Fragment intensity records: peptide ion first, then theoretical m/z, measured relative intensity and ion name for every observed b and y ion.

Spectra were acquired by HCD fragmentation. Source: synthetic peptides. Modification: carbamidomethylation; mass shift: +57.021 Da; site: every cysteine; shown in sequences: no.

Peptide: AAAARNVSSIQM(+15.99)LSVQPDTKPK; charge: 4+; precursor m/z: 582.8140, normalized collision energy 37
143.0815:280 "b2"
147.1128:230 "y1"
214.1186:60 "b3"
244.1656:410 "y2"
343.1976:130 "y6 2+"
372.2605:50 "y3"
407.2269:80 "y7 2+"
441.2568:60 "b5"
471.2618:40 "b10 2+"
473.3082:210 "y4"
535.2911:70 "b11 2+"
555.2997:150 "b6"
588.3351:100 "y5"
608.8088:80 "b12 2+"
654.3682:170 "b7"
685.3879:999 "y6"
741.4002:110 "b8"
813.4465:110 "y7"
828.4323:360 "b9"
912.5149:160 "y8"
941.5163:170 "b10"
999.5469:240 "y9"
1069.5748:80 "b11"
1112.6310:120 "y10"

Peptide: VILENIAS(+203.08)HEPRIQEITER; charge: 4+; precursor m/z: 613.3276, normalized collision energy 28
175.1190:100 "y1"
213.1598:999 "b2"
326.2438:120 "b3"
455.2864:60 "b4"
518.2933:40 "y4"
569.3293:50 "b5"
571.3198:759 "y9 2+"
635.8411:110 "y10 2+"
666.0080:40 "y15 3+"
682.4134:40 "b6"
704.3706:170 "y11 2+"
709.0222:60 "y16 3+"
746.7169:380 "y17 3+"
784.4116:270 "y18 3+"
849.4263:60 "y12 2+"
884.9448:100 "y13 2+"
888.4785:50 "y7"
941.4869:20 "y14 2+"
998.5084:30 "y15 2+"
1141.6324:30 "y9"

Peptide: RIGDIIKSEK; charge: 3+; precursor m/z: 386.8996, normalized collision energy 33
147.1128:110 "y1"
246.1448:10 "y4 2+"
270.1924:20 "b2"
276.1554:40 "y2"
302.6869:10 "y5 2+"
327.2139:50 "b3"
359.2289:10 "y6 2+"
363.1874:260 "y3"
442.2408:999 "b4"
491.2824:210 "y4"
506.7929:20 "b9 2+"
555.3250:320 "b5"
604.3665:70 "y5"
668.4090:70 "b6"
796.5040:20 "b7"

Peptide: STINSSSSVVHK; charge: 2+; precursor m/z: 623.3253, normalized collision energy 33
147.1128:80 "y1"
189.0870:320 "b2"
284.1717:589 "y2"
302.1711:40 "b3"
383.2401:200 "y3"
415.7220:20 "y8 2+"
416.2140:60 "b4"
472.7434:100 "y9 2+"
482.3085:40 "y4"
503.2460:40 "b5"
529.2855:110 "y10 2+"
569.3406:100 "y5"
579.8093:20 "y11 2+"
656.3726:220 "y6"
743.4046:380 "y7"
830.4366:639 "y8"
944.4796:999 "y9"
1057.5636:210 "y10"
1099.5378:20 "b11"

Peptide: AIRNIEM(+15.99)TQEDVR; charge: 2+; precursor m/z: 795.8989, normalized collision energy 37
175.1190:170 "y1"
185.1284:20 "b2"
274.1874:999 "y2"
341.2296:50 "b3"
389.2143:50 "y3"
455.2725:20 "b4"
568.3566:20 "b5"
646.3155:80 "y5"
697.3992:110 "b6"
747.3632:40 "y6"
1023.4412:20 "y8"
1073.5408:20 "b9"
1317.6104:60 "b11"

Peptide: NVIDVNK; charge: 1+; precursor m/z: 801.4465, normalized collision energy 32
147.1128:80 "y1"
214.1186:999 "b2"
261.1557:450 "y2"
327.2027:270 "b3"
360.2242:290 "y3"
442.2296:689 "b4"
475.2511:509 "y4"
541.2980:120 "b5"
588.3351:340 "y5"

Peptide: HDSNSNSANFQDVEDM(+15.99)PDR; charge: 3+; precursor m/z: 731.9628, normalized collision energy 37
175.1190:999 "y1"
253.0931:749 "b2"
271.1037:50 "b5 2+"
290.1459:50 "y2"
328.1252:33 "b6 2+"
340.1252:233 "b3"
371.6412:283 "b7 2+"
387.1987:749 "y3"
454.1681:400 "b4"
534.2341:500 "y4"
537.7154:183 "b10 2+"
541.2001:316 "b5"
649.2610:433 "y5"
655.2430:500 "b6"
742.2751:533 "b7"
778.3036:649 "y6"
877.3720:350 "y7"
927.3551:882 "b9"
992.3989:566 "y8"
1074.4236:133 "b10"
1120.4575:150 "y9"

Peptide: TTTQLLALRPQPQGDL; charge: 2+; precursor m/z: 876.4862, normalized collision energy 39
132.1019:80 "y1"
203.1026:549 "b2"
247.1288:50 "y2"
304.1503:30 "y3"
432.2089:230 "y4"
529.2617:999 "y5"
545.2930:170 "b5"
658.3770:30 "b6"
729.4141:40 "b7"
754.3730:150 "y7"
910.4741:440 "y8"
998.5993:160 "b9"
1023.5582:320 "y9"
1094.5953:909 "y10"
1207.6793:769 "y11"
1223.7107:100 "b11"
1320.7634:320 "y12"
1448.8220:80 "y13"
1549.8696:60 "y14"

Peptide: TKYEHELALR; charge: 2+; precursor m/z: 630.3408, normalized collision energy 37
175.1190:450 "y1"
230.1499:290 "b2"
288.2030:60 "y2"
359.2401:70 "y3"
369.7165:300 "y6 2+"
393.2133:130 "b3"
434.2378:50 "y7 2+"
472.3242:330 "y4"
515.7695:140 "y8 2+"
522.2559:40 "b4"
579.8170:130 "y9 2+"
601.3668:400 "y5"
659.3148:50 "b5"
738.4257:649 "y6"
867.4683:509 "y7"
1030.5316:999 "y8"

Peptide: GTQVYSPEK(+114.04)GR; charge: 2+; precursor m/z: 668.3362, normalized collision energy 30
159.0764:30 "b2"
232.1404:40 "y2"
287.1350:310 "b3"
350.6905:50 "y5 2+"
386.2034:160 "b4"
394.2065:30 "y6 2+"
474.2783:50 "y3"
475.7382:20 "y7 2+"
525.2723:10 "y8 2+"
549.2667:30 "b5"
581.2804:10 "b10 2+"
589.3016:20 "y9 2+"
603.3209:10 "y4"
636.2988:30 "b6"
700.3737:460 "y5"
787.4057:659 "y6"
950.4690:999 "y7"
1049.5375:310 "y8"
1161.5535:10 "b10"
1177.5961:20 "y9"

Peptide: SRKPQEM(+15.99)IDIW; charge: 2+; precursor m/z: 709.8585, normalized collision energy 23
205.0972:80 "y1"
318.1812:120 "y2"
493.7580:80 "b8 2+"
551.2715:599 "b9 2+"
607.8135:999 "b10 2+"
986.5088:40 "b8"
1101.5358:120 "b9"
1214.6198:40 "b10"

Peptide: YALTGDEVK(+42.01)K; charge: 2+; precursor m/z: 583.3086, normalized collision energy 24
147.1128:140 "y1"
235.1077:839 "b2"
317.2183:90 "y2"
348.1918:210 "b3"
409.7163:30 "y7 2+"
416.2867:20 "y3"
449.2395:130 "b4"
466.2584:410 "y8 2+"
545.3293:50 "y4"
660.3563:80 "y5"
717.3777:669 "y6"
818.4254:999 "y7"
849.3989:10 "b8"
931.5095:739 "y8"
1002.5466:150 "y9"
1019.5044:60 "b9"

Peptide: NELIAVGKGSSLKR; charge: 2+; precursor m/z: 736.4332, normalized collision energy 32
175.1190:266 "y1"
244.0928:666 "b2"
357.1768:999 "b3"
470.2609:333 "b4"
501.8064:133 "y10 2+"
541.2980:266 "b5"
558.3484:266 "y11 2+"
614.8904:333 "y12 2+"
640.3665:67 "b6"
647.3835:333 "y6"
775.4785:133 "y7"
832.4999:932 "y8"
931.5684:400 "y9"
1002.6055:799 "y10"
1115.6896:333 "y11"